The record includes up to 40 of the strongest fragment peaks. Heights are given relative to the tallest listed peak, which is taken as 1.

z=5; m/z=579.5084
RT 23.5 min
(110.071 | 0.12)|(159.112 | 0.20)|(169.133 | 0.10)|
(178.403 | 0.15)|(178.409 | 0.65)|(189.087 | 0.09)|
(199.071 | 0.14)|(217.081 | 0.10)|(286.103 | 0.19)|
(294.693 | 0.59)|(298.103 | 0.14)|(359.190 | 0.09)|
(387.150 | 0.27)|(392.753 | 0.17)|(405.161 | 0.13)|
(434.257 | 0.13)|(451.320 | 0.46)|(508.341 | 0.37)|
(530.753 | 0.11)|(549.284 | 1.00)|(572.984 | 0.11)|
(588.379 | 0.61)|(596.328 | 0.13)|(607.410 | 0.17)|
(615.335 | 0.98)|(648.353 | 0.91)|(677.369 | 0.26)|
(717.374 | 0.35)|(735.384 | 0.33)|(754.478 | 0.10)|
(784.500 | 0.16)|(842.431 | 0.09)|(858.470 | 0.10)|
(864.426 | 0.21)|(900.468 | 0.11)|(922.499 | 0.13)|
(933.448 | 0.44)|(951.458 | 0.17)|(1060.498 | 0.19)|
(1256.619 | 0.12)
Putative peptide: [TMTpro]-EDVSESVGASGQRPVFC[Carbamidomethyl]PVHK[TMTpro] (99%)
PTMs: a TMTpro tag on the N-terminus, carbamidomethylation on C17 and a TMTpro tag on K21
Formula: C113[13C]14H203N31[15N]4O39S
Calculated monoisotopic mass: 2892.5049 Da
Cleavages seen: 12 of 20
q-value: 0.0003
Species: Homo sapiens
Measured neutral mass: 2892.506 Da
Order not fixed by the main ion series: S10-C17, P18-V19
Interpreted peaks: 451.320 = y1, 588.379 = y2, 294.693 = y2^2, 784.500 = y4, 392.753 = y4^2, 858.470 = y12^2, 596.328 = y13^3, 922.499 = y14^2, 615.335 = y14^3, 677.369 = y16^3, 434.257 = b1, 549.284 = b2, 648.353 = b3, 735.384 = b4, 864.426 = b5, 951.458 = b6, 717.374 = b4-18, 933.448 = b6-18, 189.087 = int(SE-28), 199.071 = int(SE-18), 217.081 = int(SE), 405.161 = int(FC[Carbamidomethyl]P), 110.071 = imm. H

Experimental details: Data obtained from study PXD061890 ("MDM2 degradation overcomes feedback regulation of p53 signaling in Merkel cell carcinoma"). Organism(s): Homo sapiens. Digestion was done with trypsin. Instrument = Orbitrap Fusion Lumos; fragmentation = HCD.